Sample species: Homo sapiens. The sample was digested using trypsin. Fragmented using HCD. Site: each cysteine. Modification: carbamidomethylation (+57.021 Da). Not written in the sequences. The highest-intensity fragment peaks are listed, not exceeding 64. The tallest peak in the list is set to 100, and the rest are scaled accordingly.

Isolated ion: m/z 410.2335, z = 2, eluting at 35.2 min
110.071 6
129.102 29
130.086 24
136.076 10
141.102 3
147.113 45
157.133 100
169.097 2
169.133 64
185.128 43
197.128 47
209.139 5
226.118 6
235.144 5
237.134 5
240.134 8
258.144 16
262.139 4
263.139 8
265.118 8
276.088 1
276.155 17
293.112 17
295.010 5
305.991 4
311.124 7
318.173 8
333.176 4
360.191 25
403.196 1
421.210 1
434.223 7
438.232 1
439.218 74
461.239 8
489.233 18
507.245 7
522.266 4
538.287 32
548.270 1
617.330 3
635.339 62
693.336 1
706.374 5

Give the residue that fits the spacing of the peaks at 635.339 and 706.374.
The residue matching the gap of 71.035 is alanine (A), residue mass 71.037.

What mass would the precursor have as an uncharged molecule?
By the relation M = (m/z − 1.00728) × 2, M is 818.452 Da.

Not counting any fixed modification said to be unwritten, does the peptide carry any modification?
Yes, the peptide has deamidation on Q6.

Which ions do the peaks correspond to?
y1 at 147.113; y2 at 276.155; y3 at 439.218; y4 at 538.287; y5 at 635.339; y5++ at 318.173; y6 at 706.374; b2 at 185.128; y1-H2O at 129.102; y1-NH3 at 130.086; y2-H2O at 258.144; y3-H2O at 421.210; a2 at 157.133; internal AP-CO at 141.102; internal AP at 169.097; internal PV-CO at 169.133; internal PV at 197.128; internal VY-CO at 235.144; internal VY at 263.139; internal YQ[+0.9840]-CO at 265.118; internal YQ[+0.9840] at 293.112; internal PVY at 360.191; internal PVYQ[+0.9840] at 489.233; immonium Y at 136.076

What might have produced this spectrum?
LAPVYQ[+0.9840]K
Confidence: 0.99

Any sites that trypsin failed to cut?
No missed sites.

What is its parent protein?
Transforming growth factor-beta-induced protein ig-h3 (TGFBI, Q15582), residues 670 to 676.